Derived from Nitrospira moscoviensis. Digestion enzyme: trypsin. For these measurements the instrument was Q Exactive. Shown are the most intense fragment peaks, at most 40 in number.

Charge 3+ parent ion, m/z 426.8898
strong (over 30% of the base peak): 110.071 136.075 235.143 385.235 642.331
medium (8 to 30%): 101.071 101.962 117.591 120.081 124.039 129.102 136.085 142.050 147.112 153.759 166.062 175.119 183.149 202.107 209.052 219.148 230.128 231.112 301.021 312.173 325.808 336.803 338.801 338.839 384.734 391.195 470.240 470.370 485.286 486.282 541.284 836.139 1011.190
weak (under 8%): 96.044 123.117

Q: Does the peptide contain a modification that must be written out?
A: Negative.

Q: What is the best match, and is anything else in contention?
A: YVQFVTATGHR
Match probability: 0.99

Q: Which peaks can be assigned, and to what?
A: 136.075 = imm. Y, 642.331 = y6, 110.071 = imm. H, 235.143 = a2, 470.240 = y4, 175.119 = y1, 120.081 = imm. F, 391.195 = b3, 101.071 = imm. Q, 541.284 = y5, 312.173 = y2

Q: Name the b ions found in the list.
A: b3.

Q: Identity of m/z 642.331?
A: The annotation at m/z 642.331 is y6, which stands for the last 6 residues (TATGHR), charge 1+.

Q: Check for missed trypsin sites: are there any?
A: Missed cleavages: none.